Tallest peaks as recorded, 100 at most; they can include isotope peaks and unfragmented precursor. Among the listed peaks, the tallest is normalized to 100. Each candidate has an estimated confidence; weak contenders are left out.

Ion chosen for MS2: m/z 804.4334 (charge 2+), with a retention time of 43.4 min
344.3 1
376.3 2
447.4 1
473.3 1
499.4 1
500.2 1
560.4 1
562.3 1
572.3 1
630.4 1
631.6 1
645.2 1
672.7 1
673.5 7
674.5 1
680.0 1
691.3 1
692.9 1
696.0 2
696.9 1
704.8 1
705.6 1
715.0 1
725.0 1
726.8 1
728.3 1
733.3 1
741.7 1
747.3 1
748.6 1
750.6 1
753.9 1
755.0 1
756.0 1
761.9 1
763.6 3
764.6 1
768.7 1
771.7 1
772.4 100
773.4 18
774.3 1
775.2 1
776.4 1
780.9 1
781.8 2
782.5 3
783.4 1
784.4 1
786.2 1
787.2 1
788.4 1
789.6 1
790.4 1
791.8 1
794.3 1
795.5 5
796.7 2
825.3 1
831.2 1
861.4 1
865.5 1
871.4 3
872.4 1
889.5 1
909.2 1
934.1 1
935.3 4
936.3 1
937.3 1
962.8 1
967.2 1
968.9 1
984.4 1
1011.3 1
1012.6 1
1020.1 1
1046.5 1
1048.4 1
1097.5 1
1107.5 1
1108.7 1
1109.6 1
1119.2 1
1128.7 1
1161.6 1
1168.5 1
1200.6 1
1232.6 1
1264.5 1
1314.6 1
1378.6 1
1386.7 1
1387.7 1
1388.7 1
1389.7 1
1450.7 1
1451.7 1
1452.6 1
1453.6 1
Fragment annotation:
673.5	y4
935.3	b5
795.5	prec-H2O²⁺
674.5	y4 isotope
936.3	b5 isotope
Sequences that fit:
1. [TMT6plex]-NC[Nethylmaleimide]M[Oxidation]TDLLAK[TMT6plex], 0.90
Molecular formula: C63[13C]8H120N14[15N]2O21S2; Precursor error: +3.6 ppm; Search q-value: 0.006; Protein match: Receptor expression-enhancing protein 5 (Reep5, Q60870); Location: 13-21; Species: Mus musculus; Precursor neutral mass: 1606.852 Da; Residues whose order the peaks leave open: N1-D5, L6-K9

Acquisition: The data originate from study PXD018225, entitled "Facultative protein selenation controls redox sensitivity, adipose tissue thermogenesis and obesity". Biological source: Mus musculus. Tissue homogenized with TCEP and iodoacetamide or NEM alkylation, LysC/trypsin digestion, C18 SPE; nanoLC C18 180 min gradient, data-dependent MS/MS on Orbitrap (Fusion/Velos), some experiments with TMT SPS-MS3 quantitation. The digesting enzyme was trypsin. For these measurements the instrument was LTQ Orbitrap Velos and fragmentation was done by CID. Fragment tolerance: 0.5 m/z.